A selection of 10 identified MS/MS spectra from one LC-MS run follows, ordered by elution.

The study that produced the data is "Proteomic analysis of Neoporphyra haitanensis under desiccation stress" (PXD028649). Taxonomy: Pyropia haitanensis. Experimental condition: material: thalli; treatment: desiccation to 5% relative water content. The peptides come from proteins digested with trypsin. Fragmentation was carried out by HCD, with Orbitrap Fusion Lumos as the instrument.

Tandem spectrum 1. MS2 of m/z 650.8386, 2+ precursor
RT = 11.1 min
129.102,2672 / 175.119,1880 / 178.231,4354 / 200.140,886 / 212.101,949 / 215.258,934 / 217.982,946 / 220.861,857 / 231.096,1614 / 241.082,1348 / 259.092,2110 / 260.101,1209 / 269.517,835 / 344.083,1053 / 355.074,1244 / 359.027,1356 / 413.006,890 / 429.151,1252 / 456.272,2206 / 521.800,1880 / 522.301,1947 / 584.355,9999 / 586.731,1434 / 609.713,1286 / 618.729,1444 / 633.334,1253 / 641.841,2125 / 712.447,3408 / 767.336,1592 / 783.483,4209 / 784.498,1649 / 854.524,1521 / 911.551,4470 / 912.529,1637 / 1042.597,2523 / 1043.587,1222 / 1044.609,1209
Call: EEMGAAKPLAGAR 0.99
Molecular formula: C54H93N17O18S
Precursor error: +1.6 ppm
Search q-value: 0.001
Measured neutral mass: 1299.663 Da
Ions assigned:
129.102,2672 ? / 175.119,1880 y1+ / 178.231,4354 ? / 200.140,886 int(AK) / 212.101,949 ? / 215.258,934 ? / 217.982,946 ? / 220.861,857 ? / 231.096,1614 a2+ / 241.082,1348 b2-H2O+ / 259.092,2110 b2+ / 260.101,1209 ? / 269.517,835 ? / 344.083,1053 ? / 355.074,1244 ? / 359.027,1356 ? / 413.006,890 ? / 429.151,1252 b4-H2O+ / 456.272,2206 y10++ / 521.800,1880 y11++ / 522.301,1947 y11++ isotope / 584.355,9999 y6+ / 586.731,1434 ? / 609.713,1286 ? / 618.729,1444 ? / 633.334,1253 ? / 641.841,2125 precursor-H2O++ / 712.447,3408 y7+ / 767.336,1592 ? / 783.483,4209 y8+ / 784.498,1649 ? / 854.524,1521 y9+ / 911.551,4470 y10+ / 912.529,1637 ? / 1042.597,2523 y11+ / 1043.587,1222 ? / 1044.609,1209 ?

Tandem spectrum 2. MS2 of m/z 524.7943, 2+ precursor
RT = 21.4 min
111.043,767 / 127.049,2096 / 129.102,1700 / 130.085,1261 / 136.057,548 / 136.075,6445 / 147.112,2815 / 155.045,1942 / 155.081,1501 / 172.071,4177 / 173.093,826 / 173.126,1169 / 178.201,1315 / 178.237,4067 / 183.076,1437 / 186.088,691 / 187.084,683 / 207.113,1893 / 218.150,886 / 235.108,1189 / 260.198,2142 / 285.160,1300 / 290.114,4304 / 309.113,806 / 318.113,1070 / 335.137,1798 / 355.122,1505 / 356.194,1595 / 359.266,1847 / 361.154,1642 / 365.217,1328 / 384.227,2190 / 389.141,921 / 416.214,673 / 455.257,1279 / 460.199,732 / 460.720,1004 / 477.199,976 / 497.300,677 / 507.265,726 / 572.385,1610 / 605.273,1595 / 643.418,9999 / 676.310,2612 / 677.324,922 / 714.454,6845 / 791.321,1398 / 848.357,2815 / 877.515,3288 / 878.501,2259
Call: GNYAANVVIK 0.99
Molecular formula: C47H77N13O14
Precursor error: +2.6 ppm
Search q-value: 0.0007
Measured neutral mass: 1047.574 Da
Ions assigned:
111.043,767 ? / 127.049,2096 ? / 129.102,1700 y1-H2O+ / 130.085,1261 y1-NH3+ / 136.057,548 ? / 136.075,6445 Imm-Y / 147.112,2815 y1+ / 155.045,1942 b2-NH3+ / 155.081,1501 ? / 172.071,4177 b2+ / 173.093,826 ? / 173.126,1169 ? / 178.201,1315 ? / 178.237,4067 ? / 183.076,1437 ? / 186.088,691 int(AN) / 187.084,683 ? / 207.113,1893 int(YA-CO) / 218.150,886 ? / 235.108,1189 int(YA) / 260.198,2142 y2+ / 285.160,1300 int(ANV) / 290.114,4304 ? / 309.113,806 ? / 318.113,1070 b3-NH3+ / 335.137,1798 b3+ / 355.122,1505 ? / 356.194,1595 int(AANV) / 359.266,1847 y3+ / 361.154,1642 ? / 365.217,1328 ? / 384.227,2190 int(ANVV) / 389.141,921 ? / 416.214,673 ? / 455.257,1279 ? / 460.199,732 ? / 460.720,1004 ? / 477.199,976 ? / 497.300,677 ? / 507.265,726 ? / 572.385,1610 y5+ / 605.273,1595 ? / 643.418,9999 y6+ / 676.310,2612 ? / 677.324,922 ? / 714.454,6845 y7+ / 791.321,1398 ? / 848.357,2815 ? / 877.515,3288 y8+ / 878.501,2259 ?

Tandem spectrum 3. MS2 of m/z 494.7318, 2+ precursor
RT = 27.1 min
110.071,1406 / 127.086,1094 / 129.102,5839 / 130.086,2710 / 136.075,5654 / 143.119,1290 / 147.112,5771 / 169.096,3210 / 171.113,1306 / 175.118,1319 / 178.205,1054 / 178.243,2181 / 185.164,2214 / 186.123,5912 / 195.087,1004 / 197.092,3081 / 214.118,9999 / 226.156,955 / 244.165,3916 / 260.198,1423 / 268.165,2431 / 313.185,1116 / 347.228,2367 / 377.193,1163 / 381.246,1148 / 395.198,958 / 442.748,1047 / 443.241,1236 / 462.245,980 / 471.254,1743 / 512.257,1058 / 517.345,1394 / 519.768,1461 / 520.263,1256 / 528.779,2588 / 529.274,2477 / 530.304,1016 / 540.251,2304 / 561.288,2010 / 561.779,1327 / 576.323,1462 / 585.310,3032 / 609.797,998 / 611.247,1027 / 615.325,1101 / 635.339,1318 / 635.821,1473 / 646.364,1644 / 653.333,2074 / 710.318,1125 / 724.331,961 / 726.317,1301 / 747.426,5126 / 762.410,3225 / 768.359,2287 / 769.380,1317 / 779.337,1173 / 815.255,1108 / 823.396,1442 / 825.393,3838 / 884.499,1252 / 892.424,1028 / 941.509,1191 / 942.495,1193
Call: YGDLYAMR 0.90
Molecular formula: C44H65N11O13S
Precursor error: +0.7 ppm
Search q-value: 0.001
Measured neutral mass: 987.449 Da
Ions assigned:
110.071,1406 ? / 127.086,1094 ? / 129.102,5839 ? / 130.086,2710 ? / 136.075,5654 Imm-Y / 143.119,1290 ? / 147.112,5771 ? / 169.096,3210 ? / 171.113,1306 ? / 175.118,1319 y1+ / 178.205,1054 ? / 178.243,2181 ? / 185.164,2214 ? / 186.123,5912 ? / 195.087,1004 ? / 197.092,3081 ? / 214.118,9999 ? / 226.156,955 ? / 244.165,3916 ? / 260.198,1423 ? / 268.165,2431 ? / 313.185,1116 ? / 347.228,2367 ? / 377.193,1163 y3+ / 381.246,1148 ? / 395.198,958 ? / 442.748,1047 ? / 443.241,1236 ? / 462.245,980 ? / 471.254,1743 ? / 512.257,1058 ? / 517.345,1394 ? / 519.768,1461 ? / 520.263,1256 ? / 528.779,2588 ? / 529.274,2477 ? / 530.304,1016 ? / 540.251,2304 y4+ / 561.288,2010 ? / 561.779,1327 ? / 576.323,1462 ? / 585.310,3032 ? / 609.797,998 ? / 611.247,1027 ? / 615.325,1101 ? / 635.339,1318 ? / 635.821,1473 ? / 646.364,1644 ? / 653.333,2074 y5+ / 710.318,1125 ? / 724.331,961 ? / 726.317,1301 ? / 747.426,5126 ? / 762.410,3225 ? / 768.359,2287 y6+ / 769.380,1317 ? / 779.337,1173 ? / 815.255,1108 ? / 823.396,1442 ? / 825.393,3838 y7+ / 884.499,1252 ? / 892.424,1028 ? / 941.509,1191 ? / 942.495,1193 ?

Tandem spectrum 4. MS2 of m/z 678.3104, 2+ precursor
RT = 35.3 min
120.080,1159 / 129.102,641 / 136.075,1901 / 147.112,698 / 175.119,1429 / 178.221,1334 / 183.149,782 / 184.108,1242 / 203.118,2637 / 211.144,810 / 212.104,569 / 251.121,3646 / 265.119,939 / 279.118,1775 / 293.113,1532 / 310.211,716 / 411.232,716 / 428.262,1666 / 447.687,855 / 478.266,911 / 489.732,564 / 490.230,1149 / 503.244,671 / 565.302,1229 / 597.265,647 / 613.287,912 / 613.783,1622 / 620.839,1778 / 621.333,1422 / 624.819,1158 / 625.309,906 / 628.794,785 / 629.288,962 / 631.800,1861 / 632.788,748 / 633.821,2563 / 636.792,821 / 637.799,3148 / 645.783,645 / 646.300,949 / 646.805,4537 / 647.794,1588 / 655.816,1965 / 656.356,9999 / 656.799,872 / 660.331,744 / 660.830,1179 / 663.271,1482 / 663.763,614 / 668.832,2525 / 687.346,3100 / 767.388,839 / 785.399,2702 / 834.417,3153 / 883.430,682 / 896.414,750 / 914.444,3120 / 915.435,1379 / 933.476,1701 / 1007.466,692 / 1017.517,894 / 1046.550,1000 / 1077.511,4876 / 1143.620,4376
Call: FMYEEPMPVGR 0.99
Molecular formula: C61H90N14O17S2
Precursor error: +0.9 ppm
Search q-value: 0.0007
Measured neutral mass: 1354.606 Da
Ions assigned:
120.080,1159 Imm-F / 129.102,641 ? / 136.075,1901 Imm-Y / 147.112,698 ? / 175.119,1429 y1+ / 178.221,1334 ? / 183.149,782 ? / 184.108,1242 ? / 203.118,2637 ? / 211.144,810 ? / 212.104,569 ? / 251.121,3646 a2+ / 265.119,939 ? / 279.118,1775 b2+ / 293.113,1532 ? / 310.211,716 ? / 411.232,716 y4-NH3+ / 428.262,1666 y4+ / 447.687,855 ? / 478.266,911 ? / 489.732,564 ? / 490.230,1149 ? / 503.244,671 ? / 565.302,1229 ? / 597.265,647 ? / 613.287,912 ? / 613.783,1622 ? / 620.839,1778 ? / 621.333,1422 ? / 624.819,1158 ? / 625.309,906 ? / 628.794,785 ? / 629.288,962 ? / 631.800,1861 ? / 632.788,748 ? / 633.821,2563 ? / 636.792,821 ? / 637.799,3148 ? / 645.783,645 ? / 646.300,949 ? / 646.805,4537 ? / 647.794,1588 ? / 655.816,1965 ? / 656.356,9999 y6+ / 656.799,872 ? / 660.331,744 ? / 660.830,1179 ? / 663.271,1482 ? / 663.763,614 ? / 668.832,2525 ? / 687.346,3100 ? / 767.388,839 y7-H2O+ / 785.399,2702 y7+ / 834.417,3153 ? / 883.430,682 ? / 896.414,750 ? / 914.444,3120 y8+ / 915.435,1379 ? / 933.476,1701 ? / 1007.466,692 ? / 1017.517,894 ? / 1046.550,1000 ? / 1077.511,4876 y9+ / 1143.620,4376 ?

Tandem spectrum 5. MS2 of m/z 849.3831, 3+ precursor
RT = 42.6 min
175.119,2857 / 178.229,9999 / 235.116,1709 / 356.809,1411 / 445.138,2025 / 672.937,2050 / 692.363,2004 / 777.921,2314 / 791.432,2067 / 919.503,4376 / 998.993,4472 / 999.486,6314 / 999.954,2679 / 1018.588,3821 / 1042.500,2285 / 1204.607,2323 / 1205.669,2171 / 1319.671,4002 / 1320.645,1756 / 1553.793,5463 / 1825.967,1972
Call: EADM(ox)SPGSAMPHDADVGAVVVGFDR 0.90
Molecular formula: C106H164N30O39S2
Precursor error: +2.4 ppm
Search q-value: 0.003
Measured neutral mass: 2545.127 Da
Ions assigned:
175.119,2857 y1+ / 178.229,9999 ? / 235.116,1709 ? / 356.809,1411 ? / 445.138,2025 b4-H2O+ / 672.937,2050 ? / 692.363,2004 y6+ / 777.921,2314 ? / 791.432,2067 y7+ / 919.503,4376 y9+ / 998.993,4472 y20++ / 999.486,6314 ? / 999.954,2679 ? / 1018.588,3821 y10+ / 1042.500,2285 y21++ / 1204.607,2323 ? / 1205.669,2171 ? / 1319.671,4002 y13+ / 1320.645,1756 ? / 1553.793,5463 y15+ / 1825.967,1972 ?

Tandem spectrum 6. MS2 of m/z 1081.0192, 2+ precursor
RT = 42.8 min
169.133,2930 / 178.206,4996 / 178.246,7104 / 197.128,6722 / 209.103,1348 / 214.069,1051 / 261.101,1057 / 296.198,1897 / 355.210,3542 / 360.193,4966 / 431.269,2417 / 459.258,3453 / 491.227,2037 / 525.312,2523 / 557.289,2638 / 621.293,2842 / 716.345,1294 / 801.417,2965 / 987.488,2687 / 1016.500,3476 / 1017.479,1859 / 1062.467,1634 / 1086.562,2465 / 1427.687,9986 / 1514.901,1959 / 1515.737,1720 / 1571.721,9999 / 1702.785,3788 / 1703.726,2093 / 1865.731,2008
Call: VPVYMGSPEDVADFEAVHAK 0.99
Molecular formula: C97H145N23O31S
Precursor error: +1.9 ppm
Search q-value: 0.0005
Measured neutral mass: 2160.024 Da
Ions assigned:
169.133,2930 a2+ / 178.206,4996 ? / 178.246,7104 ? / 197.128,6722 b2+ / 209.103,1348 int(HA) / 214.069,1051 ? / 261.101,1057 ? / 296.198,1897 b3+ / 355.210,3542 y3+ / 360.193,4966 int(PVY) / 431.269,2417 ? / 459.258,3453 b4+ / 491.227,2037 ? / 525.312,2523 y5+ / 557.289,2638 ? / 621.293,2842 ? / 716.345,1294 b7-H2O+ / 801.417,2965 y7+ / 987.488,2687 y9+ / 1016.500,3476 ? / 1017.479,1859 ? / 1062.467,1634 ? / 1086.562,2465 y10+ / 1427.687,9986 y13+ / 1514.901,1959 ? / 1515.737,1720 ? / 1571.721,9999 y15+ / 1702.785,3788 y16+ / 1703.726,2093 ? / 1865.731,2008 ?

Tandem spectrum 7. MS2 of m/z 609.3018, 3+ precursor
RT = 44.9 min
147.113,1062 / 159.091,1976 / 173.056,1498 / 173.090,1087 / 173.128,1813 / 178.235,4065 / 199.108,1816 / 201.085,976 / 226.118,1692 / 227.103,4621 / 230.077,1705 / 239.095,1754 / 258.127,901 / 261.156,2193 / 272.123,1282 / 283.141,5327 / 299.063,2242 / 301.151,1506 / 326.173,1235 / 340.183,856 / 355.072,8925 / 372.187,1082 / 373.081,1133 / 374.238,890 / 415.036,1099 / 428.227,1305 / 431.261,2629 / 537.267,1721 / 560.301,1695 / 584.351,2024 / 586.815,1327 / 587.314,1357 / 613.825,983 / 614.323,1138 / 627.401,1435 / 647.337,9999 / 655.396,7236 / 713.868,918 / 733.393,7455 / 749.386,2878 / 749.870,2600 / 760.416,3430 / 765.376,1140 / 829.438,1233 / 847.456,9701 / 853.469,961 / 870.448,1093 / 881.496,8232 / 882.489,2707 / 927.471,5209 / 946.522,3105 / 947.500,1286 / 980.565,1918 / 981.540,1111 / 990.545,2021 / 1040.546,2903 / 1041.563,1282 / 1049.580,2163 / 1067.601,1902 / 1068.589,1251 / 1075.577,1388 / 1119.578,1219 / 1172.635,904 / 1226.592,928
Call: GDGVAEAWLGHPVFQDK 0.99
Molecular formula: C83H120N22O25
Precursor error: +2.2 ppm
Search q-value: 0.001
Measured neutral mass: 1824.884 Da
Ions assigned:
147.113,1062 y1+ / 159.091,1976 Imm-W / 173.056,1498 b2+ / 173.090,1087 ? / 173.128,1813 ? / 178.235,4065 ? / 199.108,1816 ? / 201.085,976 ? / 226.118,1692 ? / 227.103,4621 ? / 230.077,1705 b3+ / 239.095,1754 ? / 258.127,901 ? / 261.156,2193 ? / 272.123,1282 ? / 283.141,5327 ? / 299.063,2242 ? / 301.151,1506 ? / 326.173,1235 ? / 340.183,856 ? / 355.072,8925 ? / 372.187,1082 y3-H2O+ / 373.081,1133 ? / 374.238,890 ? / 415.036,1099 ? / 428.227,1305 ? / 431.261,2629 ? / 537.267,1721 y4+ / 560.301,1695 ? / 584.351,2024 ? / 586.815,1327 ? / 587.314,1357 ? / 613.825,983 y10++ / 614.323,1138 y10++ isotope / 627.401,1435 ? / 647.337,9999 ? / 655.396,7236 ? / 713.868,918 y12++ / 733.393,7455 y6+ / 749.386,2878 y13++ / 749.870,2600 ? / 760.416,3430 ? / 765.376,1140 ? / 829.438,1233 ? / 847.456,9701 ? / 853.469,961 ? / 870.448,1093 y7+ / 881.496,8232 ? / 882.489,2707 ? / 927.471,5209 y8+ / 946.522,3105 ? / 947.500,1286 ? / 980.565,1918 ? / 981.540,1111 ? / 990.545,2021 ? / 1040.546,2903 y9+ / 1041.563,1282 ? / 1049.580,2163 ? / 1067.601,1902 ? / 1068.589,1251 ? / 1075.577,1388 ? / 1119.578,1219 ? / 1172.635,904 ? / 1226.592,928 ?

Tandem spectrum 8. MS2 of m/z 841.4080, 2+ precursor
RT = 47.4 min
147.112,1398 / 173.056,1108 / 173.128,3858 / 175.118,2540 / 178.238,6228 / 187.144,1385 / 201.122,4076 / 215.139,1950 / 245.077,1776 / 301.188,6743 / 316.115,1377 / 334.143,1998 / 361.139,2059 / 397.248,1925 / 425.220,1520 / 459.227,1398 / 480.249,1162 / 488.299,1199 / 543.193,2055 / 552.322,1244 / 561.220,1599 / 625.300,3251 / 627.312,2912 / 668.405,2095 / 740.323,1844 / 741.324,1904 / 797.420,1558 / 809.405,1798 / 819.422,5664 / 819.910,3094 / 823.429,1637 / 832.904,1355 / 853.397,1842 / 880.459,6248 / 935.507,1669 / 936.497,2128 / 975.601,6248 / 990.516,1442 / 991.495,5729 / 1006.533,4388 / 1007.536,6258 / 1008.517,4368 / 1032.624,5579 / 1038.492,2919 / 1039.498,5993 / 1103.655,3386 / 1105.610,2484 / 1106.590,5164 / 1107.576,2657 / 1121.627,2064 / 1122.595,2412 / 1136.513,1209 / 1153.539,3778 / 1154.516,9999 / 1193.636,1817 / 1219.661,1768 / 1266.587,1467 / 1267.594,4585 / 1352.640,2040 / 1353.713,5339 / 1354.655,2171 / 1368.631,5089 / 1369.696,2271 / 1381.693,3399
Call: TSGDEAIQGPVFDAFK 0.99
Molecular formula: C75H112N18O26
Precursor error: +1.1 ppm
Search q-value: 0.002
Measured neutral mass: 1680.801 Da
Ions assigned:
147.112,1398 y1+ / 173.056,1108 ? / 173.128,3858 ? / 175.118,2540 ? / 178.238,6228 ? / 187.144,1385 ? / 201.122,4076 ? / 215.139,1950 ? / 245.077,1776 ? / 301.188,6743 ? / 316.115,1377 ? / 334.143,1998 ? / 361.139,2059 b4+ / 397.248,1925 ? / 425.220,1520 ? / 459.227,1398 ? / 480.249,1162 y4+ / 488.299,1199 ? / 543.193,2055 ? / 552.322,1244 ? / 561.220,1599 b6+ / 625.300,3251 ? / 627.312,2912 y5+ / 668.405,2095 ? / 740.323,1844 ? / 741.324,1904 ? / 797.420,1558 ? / 809.405,1798 ? / 819.422,5664 ? / 819.910,3094 ? / 823.429,1637 y7+ / 832.904,1355 precursor-NH3++ / 853.397,1842 ? / 880.459,6248 y8+ / 935.507,1669 ? / 936.497,2128 ? / 975.601,6248 ? / 990.516,1442 y9-H2O+ / 991.495,5729 y9-NH3+ / 1006.533,4388 ? / 1007.536,6258 ? / 1008.517,4368 y9+ / 1032.624,5579 ? / 1038.492,2919 b11-NH3+ / 1039.498,5993 ? / 1103.655,3386 ? / 1105.610,2484 ? / 1106.590,5164 ? / 1107.576,2657 ? / 1121.627,2064 ? / 1122.595,2412 ? / 1136.513,1209 ? / 1153.539,3778 ? / 1154.516,9999 ? / 1193.636,1817 ? / 1219.661,1768 ? / 1266.587,1467 ? / 1267.594,4585 ? / 1352.640,2040 ? / 1353.713,5339 ? / 1354.655,2171 ? / 1368.631,5089 ? / 1369.696,2271 ? / 1381.693,3399 ?

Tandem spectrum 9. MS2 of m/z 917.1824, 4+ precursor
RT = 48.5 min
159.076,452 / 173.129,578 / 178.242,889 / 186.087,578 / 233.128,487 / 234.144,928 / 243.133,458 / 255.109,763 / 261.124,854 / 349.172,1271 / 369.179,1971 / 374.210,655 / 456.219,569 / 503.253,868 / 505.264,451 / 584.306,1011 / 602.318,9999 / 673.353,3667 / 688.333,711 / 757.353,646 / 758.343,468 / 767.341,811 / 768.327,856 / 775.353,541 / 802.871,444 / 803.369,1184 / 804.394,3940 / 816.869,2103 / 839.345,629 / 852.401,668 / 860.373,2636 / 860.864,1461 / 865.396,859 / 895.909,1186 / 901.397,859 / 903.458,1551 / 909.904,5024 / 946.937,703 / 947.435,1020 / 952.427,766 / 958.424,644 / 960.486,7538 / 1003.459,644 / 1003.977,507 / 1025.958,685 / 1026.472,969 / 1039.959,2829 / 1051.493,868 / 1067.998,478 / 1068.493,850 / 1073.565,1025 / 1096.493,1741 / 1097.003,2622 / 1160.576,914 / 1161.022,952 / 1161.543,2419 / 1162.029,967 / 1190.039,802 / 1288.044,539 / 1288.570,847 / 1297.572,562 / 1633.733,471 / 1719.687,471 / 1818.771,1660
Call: DAPGETMHIVMNHDGNVPYLEGQSIGVMAP(ox)GVDAK 0.90
Molecular formula: C156H245N43O53S3
Precursor error: +1.2 ppm
Measured neutral mass: 3664.700 Da
Ions assigned:
159.076,452 a2+ / 173.129,578 ? / 178.242,889 ? / 186.087,578 int(GQ) / 233.128,487 int(PY-CO) / 234.144,928 ? / 243.133,458 int(LE) / 255.109,763 ? / 261.124,854 int(PY) / 349.172,1271 ? / 369.179,1971 ? / 374.210,655 int(PYL) / 456.219,569 ? / 503.253,868 int(PYLE) / 505.264,451 ? / 584.306,1011 y6-H2O+ / 602.318,9999 y6+ / 673.353,3667 y7+ / 688.333,711 int(PYLEGQ) / 757.353,646 ? / 758.343,468 ? / 767.341,811 ? / 768.327,856 ? / 775.353,541 ? / 802.871,444 ? / 803.369,1184 ? / 804.394,3940 y8+ / 816.869,2103 ? / 839.345,629 b8+ / 852.401,668 ? / 860.373,2636 b16++ / 860.864,1461 ? / 865.396,859 ? / 895.909,1186 ? / 901.397,859 b17-NH3++ / 903.458,1551 y9+ / 909.904,5024 b17++ / 946.937,703 ? / 947.435,1020 ? / 952.427,766 b9+ / 958.424,644 b18++ / 960.486,7538 y10+ / 1003.459,644 ? / 1003.977,507 ? / 1025.958,685 ? / 1026.472,969 ? / 1039.959,2829 b19++ / 1051.493,868 b10+ / 1067.998,478 ? / 1068.493,850 ? / 1073.565,1025 y11+ / 1096.493,1741 b20++ / 1097.003,2622 b20++ isotope / 1160.576,914 ? / 1161.022,952 b21++ / 1161.543,2419 ? / 1162.029,967 ? / 1190.039,802 ? / 1288.044,539 ? / 1288.570,847 b24-NH3++ / 1297.572,562 ? / 1633.733,471 ? / 1719.687,471 ? / 1818.771,1660 b17+

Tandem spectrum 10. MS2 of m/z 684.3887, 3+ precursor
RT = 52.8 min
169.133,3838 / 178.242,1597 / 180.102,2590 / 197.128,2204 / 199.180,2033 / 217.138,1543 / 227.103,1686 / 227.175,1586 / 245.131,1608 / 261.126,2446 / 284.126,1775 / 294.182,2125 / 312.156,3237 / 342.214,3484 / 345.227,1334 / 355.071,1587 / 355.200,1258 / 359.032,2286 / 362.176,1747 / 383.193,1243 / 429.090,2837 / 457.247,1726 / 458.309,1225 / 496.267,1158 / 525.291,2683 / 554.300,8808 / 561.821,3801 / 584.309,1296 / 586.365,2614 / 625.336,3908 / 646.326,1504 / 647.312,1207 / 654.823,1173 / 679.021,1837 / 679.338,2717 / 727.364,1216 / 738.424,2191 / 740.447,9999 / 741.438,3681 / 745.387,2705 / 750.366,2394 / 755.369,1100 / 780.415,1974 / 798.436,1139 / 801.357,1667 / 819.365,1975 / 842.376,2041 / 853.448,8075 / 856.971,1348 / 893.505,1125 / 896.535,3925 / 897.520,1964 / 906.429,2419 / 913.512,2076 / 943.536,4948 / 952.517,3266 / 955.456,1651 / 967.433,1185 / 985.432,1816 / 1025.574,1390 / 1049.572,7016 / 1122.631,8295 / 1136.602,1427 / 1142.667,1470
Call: GAATTTVITLPEGVGPGAIIGR 0.90
Molecular formula: C90H155N25O29
Precursor error: +1.0 ppm
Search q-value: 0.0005
Measured neutral mass: 2050.144 Da
Ions assigned:
169.133,3838 ? / 178.242,1597 ? / 180.102,2590 ? / 197.128,2204 ? / 199.180,2033 ? / 217.138,1543 ? / 227.103,1686 ? / 227.175,1586 ? / 245.131,1608 ? / 261.126,2446 ? / 284.126,1775 int(PEG) / 294.182,2125 ? / 312.156,3237 ? / 342.214,3484 y7++ / 345.227,1334 y3+ / 355.071,1587 ? / 355.200,1258 ? / 359.032,2286 ? / 362.176,1747 ? / 383.193,1243 int(PEGV) / 429.090,2837 ? / 457.247,1726 ? / 458.309,1225 y4+ / 496.267,1158 ? / 525.291,2683 ? / 554.300,8808 ? / 561.821,3801 y12++ / 584.309,1296 b7-H2O+ / 586.365,2614 y6+ / 625.336,3908 ? / 646.326,1504 ? / 647.312,1207 ? / 654.823,1173 ? / 679.021,1837 ? / 679.338,2717 ? / 727.364,1216 ? / 738.424,2191 ? / 740.447,9999 y8+ / 741.438,3681 ? / 745.387,2705 ? / 750.366,2394 ? / 755.369,1100 ? / 780.415,1974 ? / 798.436,1139 b9-H2O+ / 801.357,1667 ? / 819.365,1975 ? / 842.376,2041 ? / 853.448,8075 ? / 856.971,1348 ? / 893.505,1125 ? / 896.535,3925 y10+ / 897.520,1964 ? / 906.429,2419 ? / 913.512,2076 ? / 943.536,4948 ? / 952.517,3266 ? / 955.456,1651 ? / 967.433,1185 ? / 985.432,1816 ? / 1025.574,1390 y11+ / 1049.572,7016 ? / 1122.631,8295 y12+ / 1136.602,1427 ? / 1142.667,1470 ?
Likely interfering peptide: LM(ox)TLGDDGPSPVDIAPYFK, charge 3, m/z 684.67; its peaks: 261.126: b2+, 294.182: y2+, 362.176: b3+, 457.247: y3+, 554.300: y4+, 625.336: y5+, 647.312: b6+, 738.424: y6+, 853.448: y7+, 952.517: y8+, 1049.572: y9+, 1136.602: y10+